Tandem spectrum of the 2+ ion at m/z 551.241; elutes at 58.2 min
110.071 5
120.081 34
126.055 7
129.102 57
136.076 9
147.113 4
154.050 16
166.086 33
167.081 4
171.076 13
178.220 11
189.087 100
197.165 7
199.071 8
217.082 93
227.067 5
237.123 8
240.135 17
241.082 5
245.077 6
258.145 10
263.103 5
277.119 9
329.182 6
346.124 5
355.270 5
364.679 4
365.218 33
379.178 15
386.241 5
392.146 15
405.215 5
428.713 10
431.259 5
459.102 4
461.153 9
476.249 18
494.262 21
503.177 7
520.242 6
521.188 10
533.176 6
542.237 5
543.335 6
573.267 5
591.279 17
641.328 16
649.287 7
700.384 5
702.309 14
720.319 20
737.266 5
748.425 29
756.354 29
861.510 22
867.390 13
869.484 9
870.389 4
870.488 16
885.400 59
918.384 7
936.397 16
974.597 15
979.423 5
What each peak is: F immonium = 120.081, y1 = 166.086, a2 = 189.087, b2-H2O = 199.071, b2 = 217.082, ED-H2O internal = 227.067, y2 = 237.123, EK-H2O internal = 240.135, ED internal = 245.077, EK internal = 258.145, DF internal = 263.103, FE internal = 277.119, EKA internal = 329.182, b3 = 346.124, y3 = 365.218, EDF internal = 392.146, FEK internal = 405.215, b4 = 461.153, y4-H2O = 476.249, y4 = 494.262, DFEK internal = 520.242, EEDF internal = 521.188, parent-H2O²⁺ = 542.237, y5 = 641.328, b6 = 737.266, y6 = 756.354, y7-H2O = 867.390, y7 = 885.400, b8-H2O = 918.384, b8 = 936.397
Putative peptide: SEEDFEKAF - secure, 99%
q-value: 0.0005 | From protein: Phosphoenolpyruvate carboxykinase, cytosolic [GTP] (PCK1, P35558) | Residues: 118-126 | Protein's organism: Homo sapiens | Residues the ladder does not order: S1-E2

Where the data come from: The biological source of the sample is Homo sapiens. A protease was not used on the sample before the peptides were measured. Mass spectrometer: Orbitrap Fusion Lumos. Fragmentation method: HCD.